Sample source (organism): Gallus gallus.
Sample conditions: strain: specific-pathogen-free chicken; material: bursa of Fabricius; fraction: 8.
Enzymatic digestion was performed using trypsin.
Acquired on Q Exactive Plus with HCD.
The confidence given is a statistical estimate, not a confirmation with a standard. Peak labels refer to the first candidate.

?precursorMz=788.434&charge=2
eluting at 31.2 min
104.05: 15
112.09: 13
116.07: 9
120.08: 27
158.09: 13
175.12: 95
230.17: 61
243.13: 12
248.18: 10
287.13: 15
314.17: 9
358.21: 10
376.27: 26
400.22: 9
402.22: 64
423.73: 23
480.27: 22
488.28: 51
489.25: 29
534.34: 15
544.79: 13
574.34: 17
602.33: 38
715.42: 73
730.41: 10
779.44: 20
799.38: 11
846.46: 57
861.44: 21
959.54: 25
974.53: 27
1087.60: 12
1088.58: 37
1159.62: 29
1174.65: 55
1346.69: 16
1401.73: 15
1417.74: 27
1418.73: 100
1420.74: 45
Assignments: y1 at 175.12; y4 at 488.28; y6 at 730.41; y7 at 861.44; y8 at 974.53; y9 at 1087.60; y10 at 1174.65; b2 at 402.22; b3 at 489.25; b4 at 602.33; b5 at 715.42; b6 at 846.46; b7 at 959.54; b8 at 1088.58; b9 at 1159.62; b11 at 1401.73; y1-NH3 at 158.09; y2-NH3 at 287.13; y3-NH3 at 400.22; a4 at 574.34; p-H2O++ at 779.44; int. LE at 243.13; int. LEA at 314.17; int. IIM at 358.21; Imm-M at 104.05; Imm-R-NH3 at 112.09; tag ion at 230.17
Ranking:
- (tmt)-GN(deam)SIIMLEALER: near certain, 98%
PTMs: a TMT 6/10/11-plex tag on the N-terminus and deamidation on N2
Molecular formula: C65[13C]4H119N16[15N]O22S
Theoretical neutral mass: 1574.8541 Da